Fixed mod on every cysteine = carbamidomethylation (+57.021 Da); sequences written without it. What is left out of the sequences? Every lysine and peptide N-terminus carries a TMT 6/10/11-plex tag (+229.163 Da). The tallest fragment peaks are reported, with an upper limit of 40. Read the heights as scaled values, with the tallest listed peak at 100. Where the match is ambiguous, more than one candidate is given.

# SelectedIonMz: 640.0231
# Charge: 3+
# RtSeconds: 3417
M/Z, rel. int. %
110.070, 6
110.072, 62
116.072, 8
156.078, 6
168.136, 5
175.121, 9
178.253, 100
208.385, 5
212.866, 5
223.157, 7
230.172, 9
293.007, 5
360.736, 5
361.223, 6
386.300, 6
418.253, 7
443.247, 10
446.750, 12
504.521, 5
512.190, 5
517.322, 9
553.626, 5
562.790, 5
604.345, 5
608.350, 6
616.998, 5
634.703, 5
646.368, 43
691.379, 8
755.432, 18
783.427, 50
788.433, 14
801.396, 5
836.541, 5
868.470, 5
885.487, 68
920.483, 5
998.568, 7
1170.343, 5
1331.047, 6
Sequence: TSVEHHLPPSSGVSVR
Confidence in the match: confident
Mass error: +10.6 ppm
Explained intensity: 59%
Cleavages seen: 11 of 15
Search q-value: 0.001
Protein match: Polysulphide reductase NrfD (Dhaf_4782, B8FZ25)
Taxon: Desulfitobacterium hafniense
Identified fragments: 110.07 immonium H, 175.12 y1, 230.17 whole tag, 361.22 y3, 418.25 b2, 443.25 y9++, 517.32 b3, 604.35 y6, 646.37 b4, 691.38 y7, 755.43 a5, 783.43 b5, 788.43 y8, 885.49 y9, 920.48 b6, 998.57 y10

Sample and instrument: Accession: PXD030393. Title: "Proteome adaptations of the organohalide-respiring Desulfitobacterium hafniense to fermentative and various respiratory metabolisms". Sampled organism(s): Desulfitobacterium hafniense DCB-2. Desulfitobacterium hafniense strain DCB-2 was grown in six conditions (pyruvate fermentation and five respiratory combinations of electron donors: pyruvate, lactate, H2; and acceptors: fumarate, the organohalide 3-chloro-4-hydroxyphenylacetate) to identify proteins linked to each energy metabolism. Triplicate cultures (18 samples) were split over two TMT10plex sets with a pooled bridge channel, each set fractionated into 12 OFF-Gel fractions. Sample details: strain: DCB-2; material: cells; extract: OFF-Gel peptide fraction; fraction: 10. The proteins were cleaved with trypsin. For these measurements the instrument was Orbitrap Fusion Lumos and fragmentation was done by HCD.